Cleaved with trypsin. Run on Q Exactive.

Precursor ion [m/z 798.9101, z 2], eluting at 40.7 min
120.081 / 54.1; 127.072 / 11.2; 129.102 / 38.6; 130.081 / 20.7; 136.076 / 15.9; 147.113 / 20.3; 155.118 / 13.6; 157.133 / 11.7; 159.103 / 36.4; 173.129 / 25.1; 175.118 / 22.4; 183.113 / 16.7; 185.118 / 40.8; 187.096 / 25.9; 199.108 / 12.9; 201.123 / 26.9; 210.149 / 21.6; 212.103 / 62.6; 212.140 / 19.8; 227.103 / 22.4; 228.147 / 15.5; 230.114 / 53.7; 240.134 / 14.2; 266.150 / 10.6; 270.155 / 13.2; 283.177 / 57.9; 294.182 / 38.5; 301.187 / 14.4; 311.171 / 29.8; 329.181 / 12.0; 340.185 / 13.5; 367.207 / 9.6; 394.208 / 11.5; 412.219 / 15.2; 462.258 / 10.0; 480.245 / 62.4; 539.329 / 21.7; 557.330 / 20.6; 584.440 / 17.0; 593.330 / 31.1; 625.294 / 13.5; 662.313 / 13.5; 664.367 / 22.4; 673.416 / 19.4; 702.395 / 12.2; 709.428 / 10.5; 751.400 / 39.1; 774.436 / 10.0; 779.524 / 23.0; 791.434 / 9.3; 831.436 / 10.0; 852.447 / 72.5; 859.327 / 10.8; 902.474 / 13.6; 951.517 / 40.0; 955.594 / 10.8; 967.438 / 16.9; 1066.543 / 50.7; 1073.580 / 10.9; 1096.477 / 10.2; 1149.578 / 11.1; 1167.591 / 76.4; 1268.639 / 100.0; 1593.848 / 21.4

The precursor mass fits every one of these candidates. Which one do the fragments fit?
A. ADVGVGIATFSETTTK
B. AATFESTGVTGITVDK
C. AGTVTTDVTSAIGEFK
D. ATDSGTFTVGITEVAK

The peptide is AGTVTTDVTSAIGEFK (C). b and y ions matched: 1 for A, 2 for B, 13 for C and 1 for D.

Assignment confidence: very high, 99%
Explained peaks:
147.113	y1
294.182	y2
480.245	y4
593.330	y5
664.367	y6
751.400	y7
852.447	y8
951.517	y9
1066.543	y10
1167.591	y11
1268.639	y12
230.114	b3
329.181	b4
129.102	y1-H2O
1149.578	y11-H2O
212.103	b3-H2O
311.171	b4-H2O
412.219	b5-H2O
301.187	a4
173.129	int(TV-CO)
183.113	int(TV-H2O)
201.123	int(TV)
120.081	Imm-F